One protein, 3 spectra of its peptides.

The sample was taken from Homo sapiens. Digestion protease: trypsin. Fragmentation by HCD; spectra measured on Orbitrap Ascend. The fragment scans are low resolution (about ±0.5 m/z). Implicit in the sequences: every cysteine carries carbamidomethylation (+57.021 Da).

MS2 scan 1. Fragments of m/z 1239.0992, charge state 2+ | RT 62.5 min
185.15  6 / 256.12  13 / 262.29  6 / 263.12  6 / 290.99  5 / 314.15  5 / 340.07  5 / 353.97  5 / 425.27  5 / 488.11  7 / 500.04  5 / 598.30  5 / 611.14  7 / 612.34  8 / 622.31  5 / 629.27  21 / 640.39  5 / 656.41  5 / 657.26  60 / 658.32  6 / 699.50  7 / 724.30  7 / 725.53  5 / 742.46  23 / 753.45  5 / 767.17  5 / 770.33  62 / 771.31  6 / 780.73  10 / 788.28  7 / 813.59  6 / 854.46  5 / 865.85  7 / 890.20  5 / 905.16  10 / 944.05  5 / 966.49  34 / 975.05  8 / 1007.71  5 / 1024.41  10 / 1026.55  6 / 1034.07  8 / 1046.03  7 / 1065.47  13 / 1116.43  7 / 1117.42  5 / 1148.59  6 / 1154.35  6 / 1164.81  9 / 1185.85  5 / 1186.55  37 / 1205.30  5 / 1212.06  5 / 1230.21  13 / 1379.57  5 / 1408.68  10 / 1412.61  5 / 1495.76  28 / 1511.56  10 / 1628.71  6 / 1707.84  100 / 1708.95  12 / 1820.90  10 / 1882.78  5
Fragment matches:
ion	m/z
y1 +R(+10.01)	185.15
y2 +A	256.12
y6	612.34
y7 +S	699.50
y10 +PVA	966.49
y11 +V	1065.47
y13 2+ +FV	656.41
y14 +P	1408.68
y15 +S	1495.76
y17 +PD	1707.84
y18 +I	1820.90
b2 +FN	262.29
b5 +EEH	657.26
b12	1412.61
b13 +V	1511.56
b10-H2O	1148.59
a5	629.27
a6	742.46
y8 or b6	770.33
precursor-H2O 2+	1230.21
b5 13C	658.32
y17 13C	1708.95
Leading candidate: FNEEHIPDSPFVVPVASPSGDAR(+10.01)
Assignment confidence: 99%

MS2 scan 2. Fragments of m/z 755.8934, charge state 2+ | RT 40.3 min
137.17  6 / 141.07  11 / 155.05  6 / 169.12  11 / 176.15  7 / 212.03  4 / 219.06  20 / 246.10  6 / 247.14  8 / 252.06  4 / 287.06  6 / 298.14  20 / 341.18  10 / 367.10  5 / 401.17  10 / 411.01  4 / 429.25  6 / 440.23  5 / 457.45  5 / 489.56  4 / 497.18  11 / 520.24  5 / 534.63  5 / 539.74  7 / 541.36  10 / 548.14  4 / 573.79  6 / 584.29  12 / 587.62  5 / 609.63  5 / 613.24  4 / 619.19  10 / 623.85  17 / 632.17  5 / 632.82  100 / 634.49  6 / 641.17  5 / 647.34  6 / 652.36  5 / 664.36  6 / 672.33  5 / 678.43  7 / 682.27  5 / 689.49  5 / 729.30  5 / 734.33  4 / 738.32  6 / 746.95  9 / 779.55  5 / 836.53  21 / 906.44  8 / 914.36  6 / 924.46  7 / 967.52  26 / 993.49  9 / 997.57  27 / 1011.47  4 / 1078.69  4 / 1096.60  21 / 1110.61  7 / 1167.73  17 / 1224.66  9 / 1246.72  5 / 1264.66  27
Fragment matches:
ion	m/z
y1 +K(+8.01)	155.05
y3 +SV	341.18
y4 +V	440.23
y5 +T	541.36
y6 +H	678.43
y7 +T	779.55
y8 +G	836.53
y9 +M	967.52
y10 +E	1096.60
y11 +A	1167.73
y11 2+	584.29
y12 +P	1264.66
y12 2+	632.82
b2 +FV	247.14
y1-H2O	137.17
y10-H2O	1078.69
y12-H2O	1246.72
y12-H2O 2+	623.85
a2	219.06
a6	647.34
precursor-H2O 2+	746.95
Leading candidate: FVPAEMGTHTVSVK(+8.01)
Assignment confidence: 99%

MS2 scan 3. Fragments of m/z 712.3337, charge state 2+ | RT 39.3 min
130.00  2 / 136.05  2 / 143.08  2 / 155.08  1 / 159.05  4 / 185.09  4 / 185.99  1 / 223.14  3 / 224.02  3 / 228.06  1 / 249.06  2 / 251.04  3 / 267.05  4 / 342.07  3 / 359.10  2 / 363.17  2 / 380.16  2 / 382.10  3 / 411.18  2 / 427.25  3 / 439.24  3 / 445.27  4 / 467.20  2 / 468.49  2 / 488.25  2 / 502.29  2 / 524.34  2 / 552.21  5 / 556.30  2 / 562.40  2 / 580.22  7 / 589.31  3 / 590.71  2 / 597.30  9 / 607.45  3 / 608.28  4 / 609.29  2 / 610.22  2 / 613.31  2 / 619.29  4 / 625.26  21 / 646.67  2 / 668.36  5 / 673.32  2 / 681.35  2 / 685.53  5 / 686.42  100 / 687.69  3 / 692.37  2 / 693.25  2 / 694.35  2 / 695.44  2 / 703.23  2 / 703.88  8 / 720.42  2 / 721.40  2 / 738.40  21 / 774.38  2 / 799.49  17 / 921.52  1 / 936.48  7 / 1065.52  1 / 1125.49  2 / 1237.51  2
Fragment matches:
ion	m/z
y1 +R(+10.01)	185.09
y3 +PY	445.27
y5 +GS	589.31
y6 +P	686.42
y7 +I	799.49
y8 +H	936.48
y10 2+ +DE	590.71
y11 2+ +G	619.29
b3 +WGD	359.10
b5 +EH	625.26
b6 +I	738.40
y3-H2O	427.25
y6-H2O	668.36
b5-NH3	608.28
b6-H2O	720.42
a5	597.30
b5-NH3 13C	609.29
Leading candidate: WGDEHIPGSPYR(+10.01)
Assignment confidence: 99%

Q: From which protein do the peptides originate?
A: Filamin-A (FLNA, P21333).